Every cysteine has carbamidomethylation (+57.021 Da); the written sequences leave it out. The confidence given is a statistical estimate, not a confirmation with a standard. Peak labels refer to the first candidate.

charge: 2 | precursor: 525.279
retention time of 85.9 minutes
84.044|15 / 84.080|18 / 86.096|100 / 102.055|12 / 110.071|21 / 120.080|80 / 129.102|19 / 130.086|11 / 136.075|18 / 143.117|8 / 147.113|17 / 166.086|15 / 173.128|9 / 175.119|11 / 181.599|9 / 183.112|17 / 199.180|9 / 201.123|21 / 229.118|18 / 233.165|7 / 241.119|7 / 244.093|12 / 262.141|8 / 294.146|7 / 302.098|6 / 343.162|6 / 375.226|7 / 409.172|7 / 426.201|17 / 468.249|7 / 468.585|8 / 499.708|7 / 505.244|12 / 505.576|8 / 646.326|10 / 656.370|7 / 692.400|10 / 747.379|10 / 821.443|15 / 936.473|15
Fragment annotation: 147.113 y1 +K | 262.141 y2 +D | 375.226 y3 +L | 692.400 y6 +GFL | 821.443 y7 +E | 936.473 y8 +D | 229.118 b2 +LD | 129.102 y1-H2O | 130.086 y1-NH3 | 201.123 a2 | 302.098 int(DEG) | 84.044 imm E-H2O | 84.080 imm K-NH3 | 86.096 imm L/I | 102.055 imm E | 120.080 imm F
Assignment: LDEGFLLDK (very high)
Modified residues: none; Monoisotopic mass: 1048.5441 Da; Share of listed intensity explained: 60%; Bond coverage: 6 of 8; Protein: T-complex protein 1 subunit beta (CCT2, P78371); Stretches of unproven order: G4-L6

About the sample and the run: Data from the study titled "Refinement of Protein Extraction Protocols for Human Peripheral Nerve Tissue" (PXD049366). Organism of origin: Homo sapiens. Sample conditions: material: sural nerve tissue, fresh frozen; extract: RIPA buffer then 8 M urea, Bullet Blender; dose: 4700 µg tissue. Protein digestion was performed with trypsin. The measurements used Orbitrap Eclipse as the mass spectrometer and HCD for fragmentation.